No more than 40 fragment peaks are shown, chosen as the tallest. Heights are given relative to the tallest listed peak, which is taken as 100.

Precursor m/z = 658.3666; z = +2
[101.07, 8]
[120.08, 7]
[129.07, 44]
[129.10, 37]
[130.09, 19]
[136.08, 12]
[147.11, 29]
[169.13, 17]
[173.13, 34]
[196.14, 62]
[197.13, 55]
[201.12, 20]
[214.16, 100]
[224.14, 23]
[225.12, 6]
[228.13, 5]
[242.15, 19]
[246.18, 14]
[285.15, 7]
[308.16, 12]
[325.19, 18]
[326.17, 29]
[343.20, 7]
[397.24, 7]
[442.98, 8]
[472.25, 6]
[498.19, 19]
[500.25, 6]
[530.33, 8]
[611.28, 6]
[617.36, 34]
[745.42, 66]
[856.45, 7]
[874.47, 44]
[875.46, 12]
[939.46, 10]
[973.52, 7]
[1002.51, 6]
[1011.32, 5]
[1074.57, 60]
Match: QITVEGASGGGLVK
How sure: secure
Modified residues: none
Elemental formula: C56H98N16O20
Calculated monoisotopic mass: 1314.7143 Da
Mass error: +3.3 ppm
Neutral mass: 1314.719 Da
Order not shown by the fragments: Q1-I2, G6-A7, G9-L12
Fragment ions: 214.16: a2, 745.42: y9, 1074.57: y12, 129.07: int. GA, 874.47: y10, 129.10: y1-H2O, 617.36: y7, 173.13: int. TV-CO, 326.17: b3-NH3, 147.11: y1, 224.14: b2-H2O, 201.12: int. TV, 242.15: b2, 130.09: y1-NH3, 325.19: b3-H2O, 246.18: y2, 939.46: b11-H2O, 101.07: a1, 530.33: y6, 343.20: b3, 973.52: y11, 285.15: int. GGGL, 856.45: y10-H2O, 225.12: b2-NH3, 228.13: int. GGL

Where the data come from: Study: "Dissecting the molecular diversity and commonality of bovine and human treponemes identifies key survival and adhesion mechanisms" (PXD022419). Sample details: material: cell pellet. Peptides were produced with trypsin as the protease. Instrument | Q Exactive.